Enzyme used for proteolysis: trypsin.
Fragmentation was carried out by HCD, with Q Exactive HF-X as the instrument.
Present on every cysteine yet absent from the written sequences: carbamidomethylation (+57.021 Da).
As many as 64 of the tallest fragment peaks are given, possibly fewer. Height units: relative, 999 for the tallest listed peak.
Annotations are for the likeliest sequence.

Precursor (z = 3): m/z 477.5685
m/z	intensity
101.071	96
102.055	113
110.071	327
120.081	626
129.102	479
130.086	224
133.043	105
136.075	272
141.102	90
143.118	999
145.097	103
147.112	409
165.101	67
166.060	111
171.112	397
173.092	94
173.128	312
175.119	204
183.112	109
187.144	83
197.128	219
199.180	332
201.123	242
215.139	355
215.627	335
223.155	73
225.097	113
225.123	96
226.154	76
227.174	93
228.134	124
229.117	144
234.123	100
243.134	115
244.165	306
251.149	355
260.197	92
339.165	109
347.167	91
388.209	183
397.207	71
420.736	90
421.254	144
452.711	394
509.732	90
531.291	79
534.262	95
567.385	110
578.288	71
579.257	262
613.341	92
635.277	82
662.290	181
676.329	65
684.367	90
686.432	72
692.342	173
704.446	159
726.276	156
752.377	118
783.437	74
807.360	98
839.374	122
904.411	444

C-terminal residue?
Lysine (K)

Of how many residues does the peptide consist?
Its length is 13 residues.

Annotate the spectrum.
y1 +K at 147.112, y3 +SY at 397.207, y4 +H at 534.262, y7 +DSA at 807.360, y8 +P at 904.411, y8²⁺ at 452.711, y9²⁺ +N at 509.732, b2 +AV at 171.112, y1-H2O at 129.102, y1-NH3 at 130.086, a2 at 143.118, imm E at 102.055, imm H at 110.071, imm Y at 136.075

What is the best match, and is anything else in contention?
AVELNPDSAHSYK
Estimated confidence: 99%

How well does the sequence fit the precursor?
By calculation the m/z is 477.5685, which means an error of -0.1 ppm.

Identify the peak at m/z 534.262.
The signal at m/z 534.262 corresponds to y4, namely the last 4 residues (HSYK), charge 1+.